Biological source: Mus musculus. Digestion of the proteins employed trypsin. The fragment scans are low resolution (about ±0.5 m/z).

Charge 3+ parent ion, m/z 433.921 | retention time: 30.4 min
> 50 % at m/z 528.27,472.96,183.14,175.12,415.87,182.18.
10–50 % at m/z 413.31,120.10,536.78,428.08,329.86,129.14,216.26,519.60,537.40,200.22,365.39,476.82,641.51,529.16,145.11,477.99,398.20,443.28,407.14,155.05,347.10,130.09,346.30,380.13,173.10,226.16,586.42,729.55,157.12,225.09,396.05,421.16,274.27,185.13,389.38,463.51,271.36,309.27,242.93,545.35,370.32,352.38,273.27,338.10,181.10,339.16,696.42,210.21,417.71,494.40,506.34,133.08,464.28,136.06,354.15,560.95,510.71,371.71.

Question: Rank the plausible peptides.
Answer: QVQNTAITLRR - 99%

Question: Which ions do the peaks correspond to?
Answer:
175.12 y1
545.35 y4
329.86 y5++
729.55 y6
365.39 y6++
415.87 y7++
472.96 y8++
536.78 y9++
586.42 y10++
200.22 a2
428.08 prec-H2O+++

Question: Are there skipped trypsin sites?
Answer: Uncut after R10; total 1.

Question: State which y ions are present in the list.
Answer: y1, y4, y5, y6, y7, y8, y9 and y10.

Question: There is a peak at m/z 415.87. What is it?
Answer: m/z 415.87 is labelled y7++, which refers to the last 7 residues (TAITLRR), charge 2+.